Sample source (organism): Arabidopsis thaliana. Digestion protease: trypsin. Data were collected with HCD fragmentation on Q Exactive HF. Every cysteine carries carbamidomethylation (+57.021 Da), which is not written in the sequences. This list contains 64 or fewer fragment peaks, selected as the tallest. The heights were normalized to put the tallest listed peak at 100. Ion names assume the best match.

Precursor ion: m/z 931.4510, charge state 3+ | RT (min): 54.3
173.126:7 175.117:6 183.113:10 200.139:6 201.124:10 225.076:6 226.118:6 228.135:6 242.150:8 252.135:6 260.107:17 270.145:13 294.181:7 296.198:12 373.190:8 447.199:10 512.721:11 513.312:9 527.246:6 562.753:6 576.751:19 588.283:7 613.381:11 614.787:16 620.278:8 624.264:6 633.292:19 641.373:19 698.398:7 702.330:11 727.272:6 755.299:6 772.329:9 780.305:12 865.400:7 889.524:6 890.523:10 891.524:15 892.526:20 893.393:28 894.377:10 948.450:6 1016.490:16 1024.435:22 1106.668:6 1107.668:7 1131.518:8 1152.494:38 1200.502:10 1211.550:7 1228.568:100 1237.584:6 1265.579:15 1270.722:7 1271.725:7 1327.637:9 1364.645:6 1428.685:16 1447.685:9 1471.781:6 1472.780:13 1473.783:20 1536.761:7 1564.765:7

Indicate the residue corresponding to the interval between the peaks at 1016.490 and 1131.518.
For a gap of 115.028, the match is aspartate (D), with residue mass 115.027.

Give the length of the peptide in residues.
Its length is 23 residues.

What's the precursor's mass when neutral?
Mass (neutral) 2791.331 Da, computed as (m/z − 1.00728) × 3.

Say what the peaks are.
y2 = 294.181, y4 = 588.283, y5 = 702.330, y8 = 1016.490, y9 = 1131.518, y10 = 1228.568, y10^2+ = 614.787, y11 = 1327.637, y12 = 1428.685, b5 = 620.278, b6 = 780.305, b7 = 893.393, b7^2+ = 447.199, b8 = 1024.435, b8^2+ = 512.721, b9 = 1152.494, b9^2+ = 576.751, b10 = 1265.579, b10^2+ = 633.292, b11 = 1364.645, b13 = 1564.765, y10-NH3 = 1211.550, b12-H2O = 1447.685, a7 = 865.400, a10 = 1237.584, a13 = 1536.761, int. VT-H2O = 183.113, int. NL-CO = 200.139, int. VT = 201.124, int. NL = 228.135, int. QL = 242.150, int. MQ = 260.107, int. IMQ = 373.190, int. PDSNL = 527.246

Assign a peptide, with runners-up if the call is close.
GRNEYCIMQLVTVPDSNLNMYFK, 99%

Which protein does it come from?
Protein ADP-ribosyltransferase PARP3 (PARP3, Q9FK91), residues 345 to 367; number of other genes with the same peptide: 4.

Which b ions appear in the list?
b5, b6, b7, b8, b9, b10, b11 and b13.

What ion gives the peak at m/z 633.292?
At m/z 633.292: b10^2+, corresponding to the first 10 residues (GRNEYCIMQL), charge 2+.

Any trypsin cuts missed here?
1 missed: after R2.